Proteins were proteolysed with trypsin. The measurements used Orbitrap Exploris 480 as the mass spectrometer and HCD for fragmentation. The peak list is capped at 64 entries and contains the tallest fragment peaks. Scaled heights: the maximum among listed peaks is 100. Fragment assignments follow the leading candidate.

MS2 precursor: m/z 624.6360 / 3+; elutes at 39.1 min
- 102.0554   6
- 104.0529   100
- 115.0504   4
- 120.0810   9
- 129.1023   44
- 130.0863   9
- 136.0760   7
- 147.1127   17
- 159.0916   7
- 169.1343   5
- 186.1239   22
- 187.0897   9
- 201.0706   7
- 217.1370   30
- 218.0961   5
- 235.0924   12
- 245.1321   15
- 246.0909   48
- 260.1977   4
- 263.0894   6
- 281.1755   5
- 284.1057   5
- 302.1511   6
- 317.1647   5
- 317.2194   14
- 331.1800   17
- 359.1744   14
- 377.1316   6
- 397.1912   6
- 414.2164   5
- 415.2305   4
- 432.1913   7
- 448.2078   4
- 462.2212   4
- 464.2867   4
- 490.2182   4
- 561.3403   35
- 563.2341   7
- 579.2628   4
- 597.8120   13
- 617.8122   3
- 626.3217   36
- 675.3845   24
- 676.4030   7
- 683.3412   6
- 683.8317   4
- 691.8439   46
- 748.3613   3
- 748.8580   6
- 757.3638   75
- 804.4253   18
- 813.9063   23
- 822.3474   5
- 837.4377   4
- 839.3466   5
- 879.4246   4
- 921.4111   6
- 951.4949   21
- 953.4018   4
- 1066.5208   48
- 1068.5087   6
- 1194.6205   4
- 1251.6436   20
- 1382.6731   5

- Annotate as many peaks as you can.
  {"102.0554": "E immonium", "104.0529": "M immonium", "115.0504": "b_2+", "120.0810": "F immonium", "129.1023": "y_1-H2O+", "130.0863": "y_1-NH3+", "147.1127": "y_1+", "186.1239": "internal GK", "217.1370": "internal MI-CO", "218.0961": "a_3+", "235.0924": "internal MM-CO", "245.1321": "internal MI", "246.0909": "b_3+", "260.1977": "y_2+", "263.0894": "internal MM", "281.1755": "y_5++", "302.1511": "internal GMI", "317.1647": "internal MGK", "317.2194": "y_3+", "331.1800": "a_4+", "359.1744": "b_4+", "432.1913": "internal MGKD", "448.2078": "internal MMGK", "462.2212": "a_5+", "464.2867": "y_4+", "490.2182": "b_5+", "561.3403": "y_5+", "597.8120": "y_10++", "617.8122": "y_11-NH3++", "626.3217": "y_11++", "675.3845": "y_6+", "691.8439": "y_12++", "748.3613": "y_13-H2O++", "748.8580": "y_13-NH3++", "757.3638": "y_13++", "804.4253": "y_7+", "813.9063": "y_14++", "879.4246": "y_15++", "921.4111": "b_9+", "951.4949": "y_8+", "1066.5208": "y_9+", "1194.6205": "y_10+", "1251.6436": "y_11+", "1382.6731": "y_12+"}

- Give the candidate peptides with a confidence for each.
  GGMIMMGKDFENPFGIK
Confidence: 0.99

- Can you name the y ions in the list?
  y1, y2, y3, y4, y5, y6, y7, y8, y9, y10, y11, y12, y13, y14 and y15.

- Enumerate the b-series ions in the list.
  b2, b3, b4, b5 and b9.

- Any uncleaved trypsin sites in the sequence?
  1, located after K8.